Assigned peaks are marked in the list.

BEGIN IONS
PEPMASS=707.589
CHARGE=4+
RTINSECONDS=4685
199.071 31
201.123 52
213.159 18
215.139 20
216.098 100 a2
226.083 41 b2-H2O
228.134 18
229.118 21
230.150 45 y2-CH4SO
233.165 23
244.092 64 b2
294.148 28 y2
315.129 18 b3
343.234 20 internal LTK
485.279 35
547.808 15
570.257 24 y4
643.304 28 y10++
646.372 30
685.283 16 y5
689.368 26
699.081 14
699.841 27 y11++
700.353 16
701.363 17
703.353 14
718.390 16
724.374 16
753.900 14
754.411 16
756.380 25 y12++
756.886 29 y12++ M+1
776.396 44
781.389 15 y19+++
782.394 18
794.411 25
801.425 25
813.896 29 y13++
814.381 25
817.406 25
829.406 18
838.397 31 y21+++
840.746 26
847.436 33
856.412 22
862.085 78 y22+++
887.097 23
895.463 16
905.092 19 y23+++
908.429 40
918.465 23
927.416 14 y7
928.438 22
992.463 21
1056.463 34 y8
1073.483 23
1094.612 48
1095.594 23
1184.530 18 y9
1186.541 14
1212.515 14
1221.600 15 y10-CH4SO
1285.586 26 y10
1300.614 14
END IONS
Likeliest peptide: NEANGRETTEVDLLTKELEDFEM[Oxidation]K (prob. 99%)
Formula: C118H191N31O47S; Explained intensity: 44%; Protein match: ATP-binding cassette sub-family F member 2 (ABCF2, Q9UG63); Residues: 43-66; Precursor neutral mass: 2826.327 Da

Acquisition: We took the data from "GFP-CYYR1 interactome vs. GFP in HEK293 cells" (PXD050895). Organism of origin: Homo sapiens. Experimental condition: strain: HEK293; material: cell lysate; extract: GFP-Trap affinity pull-down. The proteins had been digested by trypsin. Recorded with HCD fragmentation (instrument: Q Exactive HF-X).